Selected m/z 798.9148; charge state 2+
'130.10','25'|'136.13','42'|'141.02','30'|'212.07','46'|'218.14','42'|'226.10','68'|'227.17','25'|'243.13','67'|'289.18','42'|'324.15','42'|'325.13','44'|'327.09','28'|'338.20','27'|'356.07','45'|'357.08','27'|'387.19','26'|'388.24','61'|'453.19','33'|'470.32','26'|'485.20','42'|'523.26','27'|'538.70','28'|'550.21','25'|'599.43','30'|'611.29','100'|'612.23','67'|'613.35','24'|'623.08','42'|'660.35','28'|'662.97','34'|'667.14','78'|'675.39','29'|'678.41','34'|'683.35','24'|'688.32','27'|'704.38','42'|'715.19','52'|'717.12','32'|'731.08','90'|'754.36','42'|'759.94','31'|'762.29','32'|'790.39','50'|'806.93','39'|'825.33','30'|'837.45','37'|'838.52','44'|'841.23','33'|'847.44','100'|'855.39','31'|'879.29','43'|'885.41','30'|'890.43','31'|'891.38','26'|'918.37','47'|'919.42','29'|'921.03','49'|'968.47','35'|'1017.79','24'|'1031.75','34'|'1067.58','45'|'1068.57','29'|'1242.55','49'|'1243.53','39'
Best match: EGETLTEILPGQPGR
Confidence: 60%
Not ruled out: something else - 40%
Observed mass: 1595.815 Da
Interpreted peaks:
'130.10','25' = ?|'136.13','42' = ?|'141.02','30' = ?|'212.07','46' = ?|'218.14','42' = ?|'226.10','68' = ?|'227.17','25' = ?|'243.13','67' = ?|'289.18','42' = ?|'324.15','42' = ?|'325.13','44' = ?|'327.09','28' = ?|'338.20','27' = ?|'356.07','45' = ?|'357.08','27' = ?|'387.19','26' = ?|'388.24','61' = ?|'453.19','33' = ?|'470.32','26' = ?|'485.20','42' = ?|'523.26','27' = ?|'538.70','28' = ?|'550.21','25' = ?|'599.43','30' = ?|'611.29','100' = y(6)|'612.23','67' = ?|'613.35','24' = ?|'623.08','42' = ?|'660.35','28' = ?|'662.97','34' = ?|'667.14','78' = ?|'675.39','29' = ?|'678.41','34' = ?|'683.35','24' = ?|'688.32','27' = ?|'704.38','42' = ?|'715.19','52' = ?|'717.12','32' = ?|'731.08','90' = ?|'754.36','42' = ?|'759.94','31' = ?|'762.29','32' = ?|'790.39','50' = ?|'806.93','39' = ?|'825.33','30' = ?|'837.45','37' = y(8)|'838.52','44' = ?|'841.23','33' = ?|'847.44','100' = ?|'855.39','31' = ?|'879.29','43' = ?|'885.41','30' = ?|'890.43','31' = ?|'891.38','26' = ?|'918.37','47' = ?|'919.42','29' = ?|'921.03','49' = ?|'968.47','35' = ?|'1017.79','24' = ?|'1031.75','34' = ?|'1067.58','45' = y(10)|'1068.57','29' = y(10) 13C|'1242.55','49' = ?|'1243.53','39' = ?

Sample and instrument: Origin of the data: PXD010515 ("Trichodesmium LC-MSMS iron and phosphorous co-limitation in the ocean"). The material is from Trichodesmium erythraeum IMS101. Sample details: strain: IMS101. Proteolysis was carried out with trypsin. Spectra were acquired on Orbitrap Fusion. Fragment m/z values are accurate only to about 0.5.